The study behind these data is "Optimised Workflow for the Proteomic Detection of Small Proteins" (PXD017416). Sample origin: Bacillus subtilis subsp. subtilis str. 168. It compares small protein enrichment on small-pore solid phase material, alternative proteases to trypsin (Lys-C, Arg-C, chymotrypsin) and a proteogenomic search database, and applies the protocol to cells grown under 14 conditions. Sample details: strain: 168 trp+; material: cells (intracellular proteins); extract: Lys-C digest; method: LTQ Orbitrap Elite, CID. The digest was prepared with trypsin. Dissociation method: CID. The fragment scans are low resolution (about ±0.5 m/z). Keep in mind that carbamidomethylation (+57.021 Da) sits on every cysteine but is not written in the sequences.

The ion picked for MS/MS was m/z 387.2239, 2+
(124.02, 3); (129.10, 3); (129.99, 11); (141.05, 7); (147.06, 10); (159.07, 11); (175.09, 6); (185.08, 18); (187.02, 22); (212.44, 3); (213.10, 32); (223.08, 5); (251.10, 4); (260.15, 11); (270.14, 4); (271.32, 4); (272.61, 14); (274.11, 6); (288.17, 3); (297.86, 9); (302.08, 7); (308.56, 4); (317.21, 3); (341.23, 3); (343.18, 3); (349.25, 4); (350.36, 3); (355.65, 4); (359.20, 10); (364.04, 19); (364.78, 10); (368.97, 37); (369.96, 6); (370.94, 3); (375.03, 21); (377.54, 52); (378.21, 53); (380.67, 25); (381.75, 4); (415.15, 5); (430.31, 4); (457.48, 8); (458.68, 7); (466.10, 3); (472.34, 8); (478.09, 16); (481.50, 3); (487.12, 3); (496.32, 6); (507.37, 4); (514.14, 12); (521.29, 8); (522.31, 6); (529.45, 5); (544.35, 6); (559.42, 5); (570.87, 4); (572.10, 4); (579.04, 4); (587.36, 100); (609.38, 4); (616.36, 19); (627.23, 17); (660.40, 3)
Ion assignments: y1 = 147.06, y2 = 260.15, y3 = 359.20, y4 = 472.34, y5 = 587.36, b2 = 187.02, b3 = 302.08, b4 = 415.15, b5 = 514.14, b6 = 627.23, y1-H2O = 129.10, y1-NH3 = 129.99, y3-H2O = 341.23, a2 = 159.07, a3 = 274.11, p-H2O^2 = 378.21
Rank 1: GEDLVIK
Assignment confidence: 70%
Runners-up: GELDVIK [25%]